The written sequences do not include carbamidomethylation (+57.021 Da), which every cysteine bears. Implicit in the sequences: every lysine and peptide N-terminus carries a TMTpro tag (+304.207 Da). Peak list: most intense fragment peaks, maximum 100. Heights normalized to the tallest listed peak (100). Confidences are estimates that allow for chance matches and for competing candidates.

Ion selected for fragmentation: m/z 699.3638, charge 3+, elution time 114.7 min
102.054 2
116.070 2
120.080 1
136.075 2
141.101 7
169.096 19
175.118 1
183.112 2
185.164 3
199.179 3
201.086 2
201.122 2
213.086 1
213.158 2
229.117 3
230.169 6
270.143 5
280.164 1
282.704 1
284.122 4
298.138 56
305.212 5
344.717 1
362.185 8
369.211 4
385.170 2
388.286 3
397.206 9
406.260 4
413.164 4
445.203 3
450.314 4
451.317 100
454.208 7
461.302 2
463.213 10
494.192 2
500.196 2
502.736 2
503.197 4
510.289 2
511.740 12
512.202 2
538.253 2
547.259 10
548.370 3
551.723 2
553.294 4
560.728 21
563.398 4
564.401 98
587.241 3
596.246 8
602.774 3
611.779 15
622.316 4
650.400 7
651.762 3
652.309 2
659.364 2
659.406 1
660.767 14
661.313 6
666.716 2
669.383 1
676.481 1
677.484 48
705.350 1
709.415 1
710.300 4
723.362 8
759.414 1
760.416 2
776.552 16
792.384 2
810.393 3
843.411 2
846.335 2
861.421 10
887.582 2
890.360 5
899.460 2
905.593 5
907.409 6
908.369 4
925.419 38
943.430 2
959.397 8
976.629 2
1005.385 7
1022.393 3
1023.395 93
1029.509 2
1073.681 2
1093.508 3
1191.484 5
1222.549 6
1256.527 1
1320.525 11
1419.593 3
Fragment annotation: [(451.32, "y1 +K"), (564.40, "y2 +I"), (282.70, "y2^2"), (677.48, "y3 +L"), (776.55, "y4 +V"), (905.59, "y5 +E"), (976.63, "y6 +A"), (1073.68, "y7 +P"), (406.26, "b1 +T"), (553.29, "b2 +M(+15.99)"), (908.37, "b5 +S(+79.97)TS"), (1023.40, "b6 +D"), (1191.48, "b8 +PA"), (1320.53, "b9 +E"), (1419.59, "b10 +V"), (887.58, "y5-H2O"), (622.32, "b3-H3PO4"), (723.36, "b4-H3PO4"), (810.39, "b5-H3PO4"), (890.36, "b5-H2O"), (925.42, "b6-H3PO4"), (959.40, "b6-CH4SO"), (1005.39, "b6-H2O"), (1093.51, "b8-H3PO4"), (1222.55, "b9-H3PO4"), (1256.53, "b9-CH4SO"), (141.10, "PA-CO internal"), (169.10, "PA internal"), (185.16, "VL-CO internal"), (201.09, "AE internal"), (201.12, "EV-CO internal"), (213.09, "DP internal"), (213.16, "VL internal"), (229.12, "EV internal"), (284.12, "DPA internal"), (298.14, "PAE internal"), (397.21, "PAEV internal"), (413.16, "DPAE internal"), (510.29, "PAEVL internal"), (102.05, "E immonium"), (305.21, "tag ion")]
ID: TM(+15.99)S(+79.97)TSDPAEVLIK 90%; TM(+15.99)ST(+79.97)SDPAEVLIK 5%
Modifications: oxidation on M2 and phosphorylation on S3
Theoretical neutral mass: 2095.0769 Da
Mass error: -3.5 ppm
Intensity explained: 72%
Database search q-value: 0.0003
Neutral mass: 2095.070 Da

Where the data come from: Proteolysis: trypsin. Fragmentation | HCD.